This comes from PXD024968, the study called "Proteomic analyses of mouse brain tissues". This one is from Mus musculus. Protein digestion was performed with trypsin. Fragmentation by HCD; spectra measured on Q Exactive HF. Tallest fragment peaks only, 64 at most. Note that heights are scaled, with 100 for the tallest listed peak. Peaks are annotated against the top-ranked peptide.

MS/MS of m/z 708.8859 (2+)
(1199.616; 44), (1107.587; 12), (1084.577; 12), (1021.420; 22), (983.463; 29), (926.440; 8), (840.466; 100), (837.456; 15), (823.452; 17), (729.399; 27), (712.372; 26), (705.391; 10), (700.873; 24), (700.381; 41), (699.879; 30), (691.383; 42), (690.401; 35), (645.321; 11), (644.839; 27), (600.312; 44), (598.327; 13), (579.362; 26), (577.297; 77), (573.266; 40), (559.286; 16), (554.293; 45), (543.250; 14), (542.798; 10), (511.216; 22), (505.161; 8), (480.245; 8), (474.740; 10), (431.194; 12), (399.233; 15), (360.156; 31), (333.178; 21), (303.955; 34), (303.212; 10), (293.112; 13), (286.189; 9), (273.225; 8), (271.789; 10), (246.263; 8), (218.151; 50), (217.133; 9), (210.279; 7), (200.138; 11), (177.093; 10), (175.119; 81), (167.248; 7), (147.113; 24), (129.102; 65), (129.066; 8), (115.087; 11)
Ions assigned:
mz,ion
129.102,y1-H2O+
147.113,y1+
200.138,y2-H2O+
218.151,y2+
333.178,y3+
360.156,internal-PFD
399.233,b3+
431.194,internal-PFDA
480.245,y4+
542.798,b9++
559.286,y5-H2O+
577.297,y5+
598.327,b5+
600.312,b10++
699.879,parent-H2O++
700.381,parent-H2O++ 13C
705.391,y6+
712.372,b6+
840.466,b7+
1084.577,b9+
1199.616,b10+
Ranking:
  RIEAQNKPFDAK | 99%
Modifications: none; Molecular formula: C62H101N19O19; Calculated mass: 1415.7521 Da; Mass error: +3.6 ppm; Intensity explained: 50%; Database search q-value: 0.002; Neutral mass: 1415.757 Da; Peptide ends: one end was not made by the enzyme